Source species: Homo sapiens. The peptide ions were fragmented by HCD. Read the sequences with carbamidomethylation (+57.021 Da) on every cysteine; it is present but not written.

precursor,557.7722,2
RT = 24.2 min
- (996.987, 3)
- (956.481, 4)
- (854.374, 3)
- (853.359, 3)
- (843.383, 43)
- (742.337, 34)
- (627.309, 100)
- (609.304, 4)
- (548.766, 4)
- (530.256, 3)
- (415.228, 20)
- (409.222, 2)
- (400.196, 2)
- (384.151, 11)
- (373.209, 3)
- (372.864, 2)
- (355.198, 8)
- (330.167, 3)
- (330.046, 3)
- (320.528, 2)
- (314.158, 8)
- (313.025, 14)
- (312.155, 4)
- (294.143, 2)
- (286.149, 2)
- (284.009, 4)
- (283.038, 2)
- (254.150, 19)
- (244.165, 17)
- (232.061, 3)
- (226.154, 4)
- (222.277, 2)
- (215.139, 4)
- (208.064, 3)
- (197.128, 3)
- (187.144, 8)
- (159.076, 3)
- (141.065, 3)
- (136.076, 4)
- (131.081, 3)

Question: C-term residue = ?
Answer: K, lysine.

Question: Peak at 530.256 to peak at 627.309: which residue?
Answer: That is a gap of 97.053, so it matches proline (P) (residue mass 97.053).

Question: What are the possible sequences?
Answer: {"GTLTDPDGNPK": "firm, 99%"}

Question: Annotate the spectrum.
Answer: a2 131.081, b2-H2O 141.065, b2 159.076, TL-CO internal 187.144, TL-H2O internal 197.128, TL internal 215.139, y2-H2O 226.154, y2 244.165, b3-H2O 254.150, LTD-H2O internal 312.155, y6^2+ 314.158, LTD internal 330.167, b4-H2O 355.198, b4 373.209, PDGN internal 384.151, y4 415.228, y5 530.256, p-H2O^2+ 548.766, y6-H2O 609.304, y6 627.309, y7 742.337, y8 843.383, b9-H2O 853.359

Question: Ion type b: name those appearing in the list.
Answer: b2 and b4.